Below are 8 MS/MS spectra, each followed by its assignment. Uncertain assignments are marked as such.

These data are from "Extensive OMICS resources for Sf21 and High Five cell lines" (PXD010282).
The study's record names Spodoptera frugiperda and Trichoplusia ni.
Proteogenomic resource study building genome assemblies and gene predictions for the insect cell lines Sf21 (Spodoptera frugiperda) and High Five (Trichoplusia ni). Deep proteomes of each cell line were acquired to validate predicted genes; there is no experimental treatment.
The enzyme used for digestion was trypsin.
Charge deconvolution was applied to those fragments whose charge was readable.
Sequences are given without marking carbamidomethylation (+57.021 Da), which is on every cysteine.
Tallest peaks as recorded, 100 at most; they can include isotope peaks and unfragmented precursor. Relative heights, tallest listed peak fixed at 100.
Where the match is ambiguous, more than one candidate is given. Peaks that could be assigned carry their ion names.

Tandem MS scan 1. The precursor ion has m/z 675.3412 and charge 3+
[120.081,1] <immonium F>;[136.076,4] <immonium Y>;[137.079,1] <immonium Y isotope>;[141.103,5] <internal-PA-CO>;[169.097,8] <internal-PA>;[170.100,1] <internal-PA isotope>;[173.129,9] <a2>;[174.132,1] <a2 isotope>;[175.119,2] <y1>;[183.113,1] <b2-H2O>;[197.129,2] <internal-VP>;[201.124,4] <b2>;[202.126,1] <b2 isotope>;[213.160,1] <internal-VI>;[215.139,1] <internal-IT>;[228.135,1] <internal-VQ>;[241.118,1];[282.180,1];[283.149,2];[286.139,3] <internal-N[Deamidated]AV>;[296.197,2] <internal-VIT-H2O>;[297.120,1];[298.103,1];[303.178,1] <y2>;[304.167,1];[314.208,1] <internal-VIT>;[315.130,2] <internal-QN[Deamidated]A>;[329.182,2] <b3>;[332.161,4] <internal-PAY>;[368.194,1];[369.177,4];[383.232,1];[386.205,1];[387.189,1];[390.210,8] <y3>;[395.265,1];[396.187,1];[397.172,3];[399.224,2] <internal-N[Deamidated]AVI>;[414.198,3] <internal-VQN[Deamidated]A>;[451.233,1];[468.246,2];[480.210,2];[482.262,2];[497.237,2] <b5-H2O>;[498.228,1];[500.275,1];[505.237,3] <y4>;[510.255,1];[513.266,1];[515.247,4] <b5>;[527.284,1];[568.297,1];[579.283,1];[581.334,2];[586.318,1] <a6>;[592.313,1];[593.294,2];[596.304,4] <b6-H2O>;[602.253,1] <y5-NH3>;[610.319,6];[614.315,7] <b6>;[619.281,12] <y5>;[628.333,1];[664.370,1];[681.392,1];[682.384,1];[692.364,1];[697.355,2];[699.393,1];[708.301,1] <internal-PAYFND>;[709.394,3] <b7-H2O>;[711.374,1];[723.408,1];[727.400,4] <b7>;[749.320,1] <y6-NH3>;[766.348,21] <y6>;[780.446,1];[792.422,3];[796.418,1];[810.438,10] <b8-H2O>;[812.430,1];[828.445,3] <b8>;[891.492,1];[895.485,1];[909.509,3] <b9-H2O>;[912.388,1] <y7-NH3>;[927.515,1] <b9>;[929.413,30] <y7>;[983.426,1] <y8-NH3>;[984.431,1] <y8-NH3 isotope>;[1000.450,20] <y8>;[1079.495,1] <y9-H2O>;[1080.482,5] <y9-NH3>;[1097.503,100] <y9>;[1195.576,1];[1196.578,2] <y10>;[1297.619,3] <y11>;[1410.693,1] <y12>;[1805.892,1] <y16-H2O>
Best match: TVQN[Deamidated]AVITVPAYFNDSQR (confidence 0.98)
PTMs: deamidation on N4
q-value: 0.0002

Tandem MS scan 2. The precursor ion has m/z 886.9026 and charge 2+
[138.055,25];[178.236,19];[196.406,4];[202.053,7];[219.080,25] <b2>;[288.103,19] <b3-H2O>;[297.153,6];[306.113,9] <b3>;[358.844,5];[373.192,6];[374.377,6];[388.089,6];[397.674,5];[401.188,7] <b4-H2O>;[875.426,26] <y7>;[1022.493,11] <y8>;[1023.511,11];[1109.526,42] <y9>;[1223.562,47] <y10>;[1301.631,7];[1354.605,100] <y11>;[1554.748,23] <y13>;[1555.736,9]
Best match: AM[Oxidation]SIMNSFVN[Ammonia-loss]DIFER (confidence 0.65)

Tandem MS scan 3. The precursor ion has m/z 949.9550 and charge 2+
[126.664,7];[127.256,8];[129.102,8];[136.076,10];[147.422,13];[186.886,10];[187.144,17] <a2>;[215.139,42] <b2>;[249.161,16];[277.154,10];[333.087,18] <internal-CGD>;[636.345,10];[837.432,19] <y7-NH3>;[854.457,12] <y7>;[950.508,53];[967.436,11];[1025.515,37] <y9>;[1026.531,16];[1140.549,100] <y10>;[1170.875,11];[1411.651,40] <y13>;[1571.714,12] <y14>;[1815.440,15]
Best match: TLICGDVN[Deamidated]GNFNALFSR (confidence 0.90)
PTMs: deamidation on N8
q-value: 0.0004
Source protein: CWF19-like protein 1 (LOC113504400, A0A7E5WQN0)
Organism: Trichoplusia ni

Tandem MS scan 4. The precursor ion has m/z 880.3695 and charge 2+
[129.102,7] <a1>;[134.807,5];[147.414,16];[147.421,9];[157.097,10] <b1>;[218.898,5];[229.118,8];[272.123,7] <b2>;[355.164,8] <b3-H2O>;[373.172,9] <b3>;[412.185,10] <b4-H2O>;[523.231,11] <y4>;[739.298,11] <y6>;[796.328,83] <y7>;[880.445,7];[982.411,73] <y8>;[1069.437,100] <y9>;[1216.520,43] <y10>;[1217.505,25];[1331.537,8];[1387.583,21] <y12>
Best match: [Carbamyl]-LDTGNFSWGSECSTR (confidence 0.85)
PTMs: carbamylation on the N-terminus
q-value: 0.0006

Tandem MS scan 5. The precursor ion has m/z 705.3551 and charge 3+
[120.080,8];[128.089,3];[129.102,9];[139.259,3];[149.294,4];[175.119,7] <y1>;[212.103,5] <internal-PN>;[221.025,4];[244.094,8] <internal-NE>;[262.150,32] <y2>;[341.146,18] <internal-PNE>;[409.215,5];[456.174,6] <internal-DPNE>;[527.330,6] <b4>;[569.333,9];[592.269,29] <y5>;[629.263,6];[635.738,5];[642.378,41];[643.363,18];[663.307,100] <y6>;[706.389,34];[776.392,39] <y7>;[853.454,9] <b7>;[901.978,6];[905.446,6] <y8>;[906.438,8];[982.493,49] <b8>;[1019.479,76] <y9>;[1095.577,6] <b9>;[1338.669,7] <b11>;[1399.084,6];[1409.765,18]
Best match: KVWLDPNEINEIANTN[Deamidated]SR (confidence 0.70) / KVWLDPNEINEIAN[Deamidated]TNSR (confidence 0.25)

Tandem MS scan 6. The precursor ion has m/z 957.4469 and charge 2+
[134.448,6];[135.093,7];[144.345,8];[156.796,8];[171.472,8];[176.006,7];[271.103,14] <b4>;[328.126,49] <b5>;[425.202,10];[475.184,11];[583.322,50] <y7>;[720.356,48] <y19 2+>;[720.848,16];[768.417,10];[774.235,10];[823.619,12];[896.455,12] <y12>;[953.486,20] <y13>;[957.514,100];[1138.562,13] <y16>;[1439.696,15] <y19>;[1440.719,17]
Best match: [Formyl]-GGAGGFPGFGGAGGAGGAPGAGGPK (confidence 0.40)

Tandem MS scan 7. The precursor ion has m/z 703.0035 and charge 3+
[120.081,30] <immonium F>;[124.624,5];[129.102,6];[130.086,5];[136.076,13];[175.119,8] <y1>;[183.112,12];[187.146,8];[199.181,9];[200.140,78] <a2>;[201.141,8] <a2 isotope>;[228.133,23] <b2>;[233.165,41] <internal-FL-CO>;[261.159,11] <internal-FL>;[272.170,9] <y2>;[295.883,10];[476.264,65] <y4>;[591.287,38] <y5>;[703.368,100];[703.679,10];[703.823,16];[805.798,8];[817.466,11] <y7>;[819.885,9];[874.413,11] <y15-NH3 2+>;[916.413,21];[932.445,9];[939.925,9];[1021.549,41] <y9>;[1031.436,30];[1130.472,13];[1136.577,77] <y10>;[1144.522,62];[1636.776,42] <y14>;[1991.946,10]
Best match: NLDQPDCKN[Deamidated]GFLLDGFPR (confidence 0.90)
PTMs: deamidation on N9
Source protein: Adenylate kinase (LOC113496813, A0A7E5VUG2)
Organism: Trichoplusia ni

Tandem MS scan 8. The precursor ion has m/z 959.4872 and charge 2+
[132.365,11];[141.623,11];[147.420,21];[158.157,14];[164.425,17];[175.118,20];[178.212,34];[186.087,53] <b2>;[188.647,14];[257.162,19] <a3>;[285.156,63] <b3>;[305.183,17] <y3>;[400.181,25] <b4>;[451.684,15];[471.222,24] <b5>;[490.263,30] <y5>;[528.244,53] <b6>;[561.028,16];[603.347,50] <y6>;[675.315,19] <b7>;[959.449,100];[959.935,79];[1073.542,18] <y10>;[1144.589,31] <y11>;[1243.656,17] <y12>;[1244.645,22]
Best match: [Carbamyl]-AAVDAGFVANDLQIGQTGK (confidence 0.90)
PTMs: carbamylation on the N-terminus
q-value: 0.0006